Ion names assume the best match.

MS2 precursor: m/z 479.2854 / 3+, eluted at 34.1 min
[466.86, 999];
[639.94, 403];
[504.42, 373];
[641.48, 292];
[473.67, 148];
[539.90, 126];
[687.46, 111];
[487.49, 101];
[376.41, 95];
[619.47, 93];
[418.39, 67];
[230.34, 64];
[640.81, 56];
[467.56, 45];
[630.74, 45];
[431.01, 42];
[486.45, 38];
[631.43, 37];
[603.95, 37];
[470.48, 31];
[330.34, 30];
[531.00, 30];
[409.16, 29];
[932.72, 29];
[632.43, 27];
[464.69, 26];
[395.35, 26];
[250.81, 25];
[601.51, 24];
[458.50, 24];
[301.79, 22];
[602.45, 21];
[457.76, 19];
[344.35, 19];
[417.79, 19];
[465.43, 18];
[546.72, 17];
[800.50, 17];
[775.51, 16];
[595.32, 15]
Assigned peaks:
250.81 b2 2+
344.35 b1
376.41 y1
395.35 y5 2+
466.86 b6 2+
473.67 precursor-H2O 3+
486.45 y2-H2O
487.49 y2-NH3
504.42 y2
531.00 b7 2+
601.51 y3-H2O
619.47 y3
687.46 b4-NH3
932.72 b6
Top candidate: (+229.16)-NRFGIDQK(+229.16) (prob. 99%)
Modified residues: a TMT 6/10/11-plex tag on the N-terminus and a TMT 6/10/11-plex tag on K8
Calculated monoisotopic mass: 1434.8349 Da
Bond coverage: 6 of 7
Source protein: Titin (Ttn, A2ASS6)
Protein's organism: Mus musculus

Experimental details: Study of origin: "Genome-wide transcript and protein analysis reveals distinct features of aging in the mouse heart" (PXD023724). The sample under study is from Mus musculus. Experimental condition: strain: Diversity Outbred; material: heart; mixed in run: 10 mice of ages 6, 12 and 18 months, both sexes. The proteins were cleaved with trypsin. For these measurements the instrument was Orbitrap Fusion and fragmentation was done by CID. Fragment m/z values are accurate only to about 0.5.